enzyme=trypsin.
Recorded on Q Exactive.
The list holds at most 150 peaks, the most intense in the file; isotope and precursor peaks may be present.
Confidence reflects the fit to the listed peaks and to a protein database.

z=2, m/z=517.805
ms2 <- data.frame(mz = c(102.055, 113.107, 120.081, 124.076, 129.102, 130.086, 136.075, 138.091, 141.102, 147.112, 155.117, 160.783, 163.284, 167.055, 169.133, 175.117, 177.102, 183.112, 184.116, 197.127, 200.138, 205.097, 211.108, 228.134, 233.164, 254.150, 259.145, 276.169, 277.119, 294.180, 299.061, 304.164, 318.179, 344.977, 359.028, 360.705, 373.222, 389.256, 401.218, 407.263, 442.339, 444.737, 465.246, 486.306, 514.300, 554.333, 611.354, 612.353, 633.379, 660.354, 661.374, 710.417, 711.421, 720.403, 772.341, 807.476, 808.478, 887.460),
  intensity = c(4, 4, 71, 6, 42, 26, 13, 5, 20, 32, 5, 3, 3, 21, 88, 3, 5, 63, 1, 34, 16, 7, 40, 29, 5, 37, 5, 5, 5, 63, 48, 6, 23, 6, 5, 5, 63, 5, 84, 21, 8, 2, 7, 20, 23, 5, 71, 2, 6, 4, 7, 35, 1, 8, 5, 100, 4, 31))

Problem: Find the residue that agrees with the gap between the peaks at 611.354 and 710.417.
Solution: Difference 99.063, in line with valine (V) (residue mass 99.068).

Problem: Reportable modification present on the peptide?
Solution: None to report.

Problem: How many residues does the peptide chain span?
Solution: Length: 9 residues.

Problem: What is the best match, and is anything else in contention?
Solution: INPVGFIFK - near certain, 99%

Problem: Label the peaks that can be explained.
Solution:
120.08 F immonium
129.10 y1-18
130.09 y1-17
147.11 y1
169.13 PV-28 internal
177.10 GF-28 internal
197.13 PV internal
200.14 a2
205.10 GF internal
211.11 b2-17
228.13 b2
254.15 PVG internal
276.17 y2-18
294.18 y2
304.16 VGF internal
318.18 GFI internal
389.26 y3-18
401.22 PVGF internal
407.26 y3
465.25 GFIF internal
514.30 PVGFI internal
554.33 y4
611.35 y5
612.35 y5 iso1
710.42 y6
711.42 y6 iso1
807.48 y7
808.48 y7 iso1